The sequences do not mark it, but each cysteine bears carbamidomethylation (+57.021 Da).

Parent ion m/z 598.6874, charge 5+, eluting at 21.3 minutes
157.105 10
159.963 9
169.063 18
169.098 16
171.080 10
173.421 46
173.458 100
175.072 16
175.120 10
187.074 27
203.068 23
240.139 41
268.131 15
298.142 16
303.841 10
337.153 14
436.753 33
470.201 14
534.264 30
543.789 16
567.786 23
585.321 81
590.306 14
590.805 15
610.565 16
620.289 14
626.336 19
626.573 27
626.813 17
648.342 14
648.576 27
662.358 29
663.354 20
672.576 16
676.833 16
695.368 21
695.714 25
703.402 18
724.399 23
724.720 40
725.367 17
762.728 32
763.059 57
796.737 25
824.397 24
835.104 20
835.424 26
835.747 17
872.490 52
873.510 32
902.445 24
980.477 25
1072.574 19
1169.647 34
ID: EGVDSN[Deamidated]TDSPIRM[Oxidation]DSAKPAEPLKETER [0.40]
Neutral mass: 2988.401 Da
Fragment assignments:
175.120: y1
534.264: y4
662.358: y5
872.490: y7
436.753: y7++
1072.574: y9
1169.647: y10
585.321: y10++
695.368: y18+++
724.399: y19+++
762.728: y20+++
187.074: b2
169.063: b2-H2O
268.131: b3-H2O
470.201: b5-H2O
298.142: PAE internal
763.059: y20+++ iso1

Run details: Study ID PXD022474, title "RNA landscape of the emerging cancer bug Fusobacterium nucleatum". Taxon: Fusobacterium nucleatum subsp. nucleatum ATCC 23726. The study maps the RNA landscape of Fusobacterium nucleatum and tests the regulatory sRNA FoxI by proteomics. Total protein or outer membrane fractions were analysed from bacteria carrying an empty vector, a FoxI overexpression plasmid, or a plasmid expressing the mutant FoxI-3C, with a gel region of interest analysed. Protein digestion was performed with trypsin. Fragmentation was carried out by HCD, with Orbitrap Fusion as the instrument.